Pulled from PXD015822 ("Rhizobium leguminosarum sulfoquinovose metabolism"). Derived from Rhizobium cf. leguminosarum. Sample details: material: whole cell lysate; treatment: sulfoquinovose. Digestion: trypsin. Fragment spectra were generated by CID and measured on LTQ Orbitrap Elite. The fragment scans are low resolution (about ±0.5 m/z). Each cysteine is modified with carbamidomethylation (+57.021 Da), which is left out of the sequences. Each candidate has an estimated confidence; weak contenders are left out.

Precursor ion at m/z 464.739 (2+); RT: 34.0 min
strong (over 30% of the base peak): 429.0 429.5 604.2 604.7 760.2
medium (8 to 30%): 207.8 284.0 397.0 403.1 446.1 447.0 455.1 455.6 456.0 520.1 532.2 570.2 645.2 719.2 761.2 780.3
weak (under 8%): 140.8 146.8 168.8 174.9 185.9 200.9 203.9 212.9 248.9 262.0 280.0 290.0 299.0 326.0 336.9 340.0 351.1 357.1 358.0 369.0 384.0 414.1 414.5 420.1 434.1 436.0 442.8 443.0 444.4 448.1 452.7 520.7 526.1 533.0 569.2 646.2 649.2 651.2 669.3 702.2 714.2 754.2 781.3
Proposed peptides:
1) APDLEIDR	99%
Modifications: none; Molecular formula: C39H65N11O15; Calculated mass: 927.4662 Da; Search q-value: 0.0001; Precursor neutral mass: 927.463 Da; Order taken from the database: none
Fragment annotation: 429.0 (y7++) | 760.2 (y6) | 532.2 (y4) | 403.1 (y3) | 455.6 (parent-H2O++) | 645.2 (y5) | 761.2 (y6 isotope) | 284.0 (b3) | 397.0 (b4) | 533.0 (y4 isotope) | 526.1 (b5) | 646.2 (y5 isotope) | 174.9 (y1) | 754.2 (b7) | 290.0 (y2)